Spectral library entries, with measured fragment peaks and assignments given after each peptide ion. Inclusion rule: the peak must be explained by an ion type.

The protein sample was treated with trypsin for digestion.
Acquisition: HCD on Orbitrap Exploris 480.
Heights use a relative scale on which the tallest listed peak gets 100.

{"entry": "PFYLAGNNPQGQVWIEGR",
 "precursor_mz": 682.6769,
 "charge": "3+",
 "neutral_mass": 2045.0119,
 "ions": [[159.091,16,"immonium W"],[175.119,7,"y1+"],[186.087,10,"internal QG"],[198.123,5,"internal PQ-CO"],[217.133,35,"a2+"],[226.118,33,"internal PQ"],[232.140,29,"y2+"],[245.128,37,"b2+"],[283.140,9,"internal PQG"],[361.182,25,"y3+"],[408.191,39,"b3+"],[411.198,11,"internal PQGQ"],[474.266,31,"y4+"],[493.280,8,"a4+"],[521.275,17,"b4+"],[564.317,6,"a5+"],[576.792,12,"y10-NH3++"],[585.306,26,"y10++"],[592.312,16,"b5+"],[649.334,6,"b6+"],[660.345,91,"y5+"],[746.351,8,"b7-NH3+"],[759.414,43,"y6+"],[763.380,9,"b7+"],[860.393,22,"b8-NH3+"],[877.419,23,"b8+"],[887.472,17,"y7+"],[927.467,7,"y8-NH3+"],[944.493,100,"y8+"],[1055.526,11,"y9-NH3+"],[1072.552,18,"y9+"],[1152.579,5,"y10-NH3+"],[1169.604,23,"y10+"]]}
Match confidence: confident